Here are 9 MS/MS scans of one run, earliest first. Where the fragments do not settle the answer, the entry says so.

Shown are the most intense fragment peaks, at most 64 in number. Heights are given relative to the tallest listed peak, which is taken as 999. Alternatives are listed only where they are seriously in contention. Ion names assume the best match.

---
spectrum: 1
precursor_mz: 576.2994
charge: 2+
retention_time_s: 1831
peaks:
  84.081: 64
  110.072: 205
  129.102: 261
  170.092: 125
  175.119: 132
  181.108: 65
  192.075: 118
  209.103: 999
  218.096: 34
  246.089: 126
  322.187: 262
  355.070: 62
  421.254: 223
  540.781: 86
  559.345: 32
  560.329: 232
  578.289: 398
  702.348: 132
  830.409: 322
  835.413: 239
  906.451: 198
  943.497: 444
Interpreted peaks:
| m/z | ion |
|---|---|
| 209.103 | b2 |
| 943.497 | y8 |
| 830.409 | y7 |
| 322.187 | b3 |
| 110.072 | imm(H) |
| 906.451 | b8 |
| 702.348 | y6 |
| 175.119 | y1 |
| 540.781 | y9++ |
| 181.108 | a2 |
Best candidate: AHLQQAEQAR (99%)

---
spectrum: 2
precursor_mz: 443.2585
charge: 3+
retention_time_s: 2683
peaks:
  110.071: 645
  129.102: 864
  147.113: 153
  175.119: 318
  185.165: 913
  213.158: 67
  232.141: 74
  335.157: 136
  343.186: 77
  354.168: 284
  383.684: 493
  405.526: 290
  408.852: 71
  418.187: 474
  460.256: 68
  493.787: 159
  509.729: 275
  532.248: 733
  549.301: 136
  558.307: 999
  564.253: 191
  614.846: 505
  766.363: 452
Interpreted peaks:
| m/z | ion |
|---|---|
| 558.307 | y10++ |
| 185.165 | a2 |
| 129.102 | y1-H2O |
| 110.071 | imm(H) |
| 614.846 | y11++ |
| 493.787 | y9++ |
| 147.113 | y1 |
| 549.301 | y10-H2O++ |
| 213.158 | b2 |
Best candidate: VLEALRPHAHGK (90%)

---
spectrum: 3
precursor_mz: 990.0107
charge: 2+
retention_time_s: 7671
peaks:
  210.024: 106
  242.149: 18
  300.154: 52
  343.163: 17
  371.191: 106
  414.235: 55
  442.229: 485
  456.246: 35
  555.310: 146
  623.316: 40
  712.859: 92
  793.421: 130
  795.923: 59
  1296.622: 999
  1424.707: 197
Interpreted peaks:
| m/z | ion |
|---|---|
| 1296.622 | y12 |
| 442.229 | b5 |
| 1424.707 | y13 |
| 555.310 | b6 |
| 793.421 | y7 |
| 371.191 | b4 |
| 712.859 | y13++ |
| 795.923 | y15-H2O++ |
| 414.235 | a5 |
| 300.154 | internal AVE |
| 623.316 | y5 |
| 242.149 | b3 |
Best candidate: AAVEAIKPGAYDGLPYTSR (90%)

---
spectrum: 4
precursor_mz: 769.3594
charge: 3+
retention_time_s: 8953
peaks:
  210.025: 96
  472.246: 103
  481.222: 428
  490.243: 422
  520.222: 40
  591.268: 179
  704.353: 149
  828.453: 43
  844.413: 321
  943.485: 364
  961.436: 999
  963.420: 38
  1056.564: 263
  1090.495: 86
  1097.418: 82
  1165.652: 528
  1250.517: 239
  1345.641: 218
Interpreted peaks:
| m/z | ion |
|---|---|
| 961.436 | y8 |
| 481.222 | y8++ |
| 943.485 | b8 |
| 844.413 | b7 |
| 1056.564 | b9 |
| 1250.517 | y10 |
| 1345.641 | b11 |
| 591.268 | y5 |
| 704.353 | y6 |
| 472.246 | b8++ |
Best candidate: TRESLEQVLC(cam)EPC(cam)LAC(cam)QGR (45%) / TRESLEQVLC(cam)EPC(cam)IAC(cam)QGR (45%)

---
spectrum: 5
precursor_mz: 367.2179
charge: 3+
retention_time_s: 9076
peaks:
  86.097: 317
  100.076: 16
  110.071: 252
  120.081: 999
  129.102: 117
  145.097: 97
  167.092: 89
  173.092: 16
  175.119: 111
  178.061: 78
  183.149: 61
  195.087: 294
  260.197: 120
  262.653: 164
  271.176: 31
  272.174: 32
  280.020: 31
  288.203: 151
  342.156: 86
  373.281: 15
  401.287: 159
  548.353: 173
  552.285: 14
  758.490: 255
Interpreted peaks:
| m/z | ion |
|---|---|
| 120.081 | imm(F) |
| 86.097 | imm(L/I) |
| 195.087 | internal GH |
| 758.490 | y6 |
| 110.071 | imm(H) |
| 548.353 | y4 |
| 401.287 | y3 |
| 288.203 | y2 |
| 175.119 | y1 |
| 167.092 | internal GH-CO |
| 342.156 | b3 |
| 271.176 | y2-NH3 |
| 552.285 | b5 |
Best candidate: FGHPLFILR (85%) / FGHPLFLIR (15%)

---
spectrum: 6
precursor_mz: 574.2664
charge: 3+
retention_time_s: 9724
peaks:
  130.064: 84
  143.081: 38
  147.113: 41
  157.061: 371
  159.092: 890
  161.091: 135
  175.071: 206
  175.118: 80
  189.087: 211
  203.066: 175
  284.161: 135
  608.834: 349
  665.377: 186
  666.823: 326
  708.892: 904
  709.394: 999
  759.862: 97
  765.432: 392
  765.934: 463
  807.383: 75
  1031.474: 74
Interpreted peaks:
| m/z | ion |
|---|---|
| 159.092 | imm(W) |
| 666.823 | y12++ |
| 175.071 | a2 |
| 203.066 | b2 |
| 759.862 | y13++ |
| 807.383 | y7 |
| 1031.474 | y9 |
| 147.113 | y1 |
Best candidate: SDWSTLSHTADMLEK (90%)

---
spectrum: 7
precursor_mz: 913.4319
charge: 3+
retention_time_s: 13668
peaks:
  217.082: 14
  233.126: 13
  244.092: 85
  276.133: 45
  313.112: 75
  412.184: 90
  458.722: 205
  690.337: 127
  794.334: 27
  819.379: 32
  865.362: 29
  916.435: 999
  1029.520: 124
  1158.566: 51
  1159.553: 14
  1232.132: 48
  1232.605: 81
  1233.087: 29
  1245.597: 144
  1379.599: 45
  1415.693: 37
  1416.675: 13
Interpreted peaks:
| m/z | ion |
|---|---|
| 916.435 | y8 |
| 458.722 | y8++ |
| 1245.597 | y11 |
| 690.337 | y6 |
| 1029.520 | y9 |
| 412.184 | b4-H2O |
| 244.092 | b2 |
| 313.112 | b3-H2O |
| 1158.566 | y10 |
| 1379.599 | b12 |
| 1415.693 | y13 |
| 819.379 | y7 |
| 217.082 | internal ES |
Best candidate: NESVMLNGWYQGLSELPEGTELDR at M+1 (80%) / NESVMLNGWYEGLSELPEGTELDR (10%)

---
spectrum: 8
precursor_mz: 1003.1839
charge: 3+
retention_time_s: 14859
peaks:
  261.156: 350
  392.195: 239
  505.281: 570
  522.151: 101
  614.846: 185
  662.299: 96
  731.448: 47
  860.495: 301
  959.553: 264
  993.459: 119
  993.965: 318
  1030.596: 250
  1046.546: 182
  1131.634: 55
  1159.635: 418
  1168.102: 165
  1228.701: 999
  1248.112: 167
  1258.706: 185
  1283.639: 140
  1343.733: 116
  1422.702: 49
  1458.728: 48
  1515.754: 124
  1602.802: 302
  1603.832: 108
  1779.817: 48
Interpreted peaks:
| m/z | ion |
|---|---|
| 1228.701 | y12 |
| 505.281 | y5 |
| 1159.635 | b11 |
| 261.156 | y3 |
| 1602.802 | y16 |
| 860.495 | y8 |
| 959.553 | y9 |
| 1030.596 | y10 |
| 392.195 | y4 |
| 1258.706 | b12 |
| 614.846 | y12++ |
| 1046.546 | b10 |
| 1168.102 | y22-NH3++ |
| 1515.754 | y15 |
| 1343.733 | y13 |
| 1131.634 | y11 |
| 1422.702 | b28-NH3++ |
| 1458.728 | y14 |
| 1779.817 | b17 |
| 731.448 | y7 |
Best candidate: AILDGVSKDFIVM(ox)SGDDPTAVELILMGGK (99%)

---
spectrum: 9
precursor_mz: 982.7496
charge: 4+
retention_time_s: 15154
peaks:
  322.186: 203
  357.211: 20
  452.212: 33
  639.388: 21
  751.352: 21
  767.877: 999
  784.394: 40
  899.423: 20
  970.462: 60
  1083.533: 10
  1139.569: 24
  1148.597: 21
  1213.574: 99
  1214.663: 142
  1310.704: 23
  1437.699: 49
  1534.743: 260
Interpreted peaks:
| m/z | ion |
|---|---|
| 767.877 | y13++ |
| 1534.743 | y13 |
| 322.186 | y2 |
| 970.462 | y8 |
| 1437.699 | y12 |
| 784.394 | y6 |
| 452.212 | internal PPEQ |
| 1139.569 | b22-NH3++ |
| 1310.704 | b13 |
| 357.211 | b4 |
| 899.423 | y7 |
| 1083.533 | y9 |
Best candidate: SVGLLGNVEGEVRPQPFVEDTAVPPEQLADYIADFR (90%)

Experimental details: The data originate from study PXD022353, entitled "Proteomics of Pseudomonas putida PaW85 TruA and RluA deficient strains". Sample: Pseudomonas putida KT2440. Experimental condition: strain: PaW85 (KT2440 isogenic); material: whole cells; genotype: wild type; medium: M9 glucose + casamino acids; time: mid-log phase. Digestion was done with trypsin. Instrument = LTQ Orbitrap XL.